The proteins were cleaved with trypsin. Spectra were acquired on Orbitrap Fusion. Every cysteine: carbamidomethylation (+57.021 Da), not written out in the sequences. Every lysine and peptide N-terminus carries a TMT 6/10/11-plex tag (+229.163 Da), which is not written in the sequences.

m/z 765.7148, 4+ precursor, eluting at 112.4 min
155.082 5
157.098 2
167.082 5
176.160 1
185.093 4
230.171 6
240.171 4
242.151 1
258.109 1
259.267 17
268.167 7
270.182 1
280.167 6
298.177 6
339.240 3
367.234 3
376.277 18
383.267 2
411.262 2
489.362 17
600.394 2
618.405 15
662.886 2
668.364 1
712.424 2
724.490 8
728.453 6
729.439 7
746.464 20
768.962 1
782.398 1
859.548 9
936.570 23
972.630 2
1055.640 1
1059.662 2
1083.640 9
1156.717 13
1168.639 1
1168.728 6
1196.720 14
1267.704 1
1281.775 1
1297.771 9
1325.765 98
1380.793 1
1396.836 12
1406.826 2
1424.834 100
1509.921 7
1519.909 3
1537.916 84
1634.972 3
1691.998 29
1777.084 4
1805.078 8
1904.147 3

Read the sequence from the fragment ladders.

Precursor: m/z 765.7148; charge: 4+; neutral mass: 3058.830 Da.

Stepping through the y ions from the C-terminus, beginning from water plus a proton (19.018):
y1 376.277: +357.259 = K(+229.16)
y2 489.362: +113.085 = L/I
y3 618.405: +129.043 = E
y4 746.464: +128.059 = Q
y5 859.548: +113.084 = L/I
y6 972.630: +113.082 = L/I
y7 1059.662: +87.032 = S
y8 1156.717: +97.055 = P
Going from the last y ion to the whole peptide (MH+): 1903.12 = a stretch of undetermined residues

Stepping through the b ions from the N-terminus, beginning from a proton (1.007):
b1 367.234: +366.227 = H with the terminal +229.16
b2 724.490: +357.256 = K(+229.16)
b4 936.570: +212.080 = a gap that may be D + P (this step gives no order)
b5 1083.640: +147.070 = F
b6 1196.720: +113.080 = L/I
b7 1325.765: +129.045 = E
b8 1424.834: +99.069 = V
b9 1537.916: +113.082 = L/I
b10 1634.972: +97.056 = P
b11 1691.998: +57.026 = G
b12 1805.078: +113.080 = L/I
b13 1904.147: +99.069 = V

Sequence with mass gaps: HK[gap 212.080]FLEVLPGLVPSLLQELK. I and L are not distinguished.

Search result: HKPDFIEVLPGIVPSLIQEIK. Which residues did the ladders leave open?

212.080 Da is PD, whose residues add up to 212.080.
Whole peptide: calculated 3058.840 Da, measured 3058.830.

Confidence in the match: 0.99
Peaks accounted for: 376.28 y1 | 489.36 y2 | 618.41 y3 | 746.46 y4 | 859.55 y5 | 972.63 y6 | 1059.66 y7 | 1156.72 y8 | 367.23 b1 | 724.49 b2 | 936.57 b4 | 1083.64 b5 | 1196.72 b6 | 1325.77 b7 | 1424.83 b8 | 1537.92 b9 | 1634.97 b10 | 1692.00 b11 | 1805.08 b12 | 1904.15 b13 | 600.39 y3-H2O | 728.45 y4-H2O | 729.44 y4-NH3 | 1406.83 b8-H2O | 1519.91 b9-H2O | 1055.64 a5 | 1168.73 a6 | 1297.77 a7 | 1396.84 a8 | 1509.92 a9 | 1777.08 a12 | 155.08 internal-PG | 157.10 internal-PS-CO | 167.08 internal-PS-H2O | 185.09 internal-PS | 242.15 internal-IQ | 258.11 internal-QE | 268.17 internal-LPG | 270.18 internal-GIV | 280.17 internal-PSL-H2O | 298.18 internal-PSL | 411.26 internal-PSLI | 668.36 internal-PSLIQE | 230.17 whole tag